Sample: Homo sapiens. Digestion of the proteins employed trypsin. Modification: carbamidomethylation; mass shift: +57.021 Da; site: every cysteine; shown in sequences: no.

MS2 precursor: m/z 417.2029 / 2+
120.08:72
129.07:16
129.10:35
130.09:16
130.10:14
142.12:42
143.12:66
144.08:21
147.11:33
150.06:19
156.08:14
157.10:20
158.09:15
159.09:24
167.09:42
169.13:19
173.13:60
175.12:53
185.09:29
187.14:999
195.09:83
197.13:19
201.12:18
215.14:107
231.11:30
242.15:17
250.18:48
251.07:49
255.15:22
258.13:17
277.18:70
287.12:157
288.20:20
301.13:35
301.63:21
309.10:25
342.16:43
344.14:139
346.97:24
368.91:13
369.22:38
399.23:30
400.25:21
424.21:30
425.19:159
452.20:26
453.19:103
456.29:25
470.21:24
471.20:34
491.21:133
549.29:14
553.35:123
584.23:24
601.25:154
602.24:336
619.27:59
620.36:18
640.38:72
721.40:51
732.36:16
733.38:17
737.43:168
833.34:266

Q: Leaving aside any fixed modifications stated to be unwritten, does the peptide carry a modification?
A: No modification to report.

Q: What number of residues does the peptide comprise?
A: A total of 7 residues.

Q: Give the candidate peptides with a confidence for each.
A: TLQFGHM
ID confidence: 0.99

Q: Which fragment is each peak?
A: 187.14 = a2 | 602.24 = y5-NH3 | 287.12 = y2 | 344.14 = y3 | 491.21 = y4 | 215.14 = b2 | 195.09 = int(GH) | 120.08 = imm. F | 619.27 = y5 | 342.16 = int(FGH) | 167.09 = int(GH-CO) | 470.21 = int(QFGH) | 150.06 = y1 | 197.13 = b2-H2O | 242.15 = int(LQ) | 732.36 = y6

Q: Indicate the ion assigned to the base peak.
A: m/z 187.14: a2, the first 2 residues (TL), charge 1+, minus CO.

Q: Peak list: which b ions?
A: b2.

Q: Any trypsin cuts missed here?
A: None present.

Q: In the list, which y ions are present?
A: y1, y2, y3, y4, y5 and y6.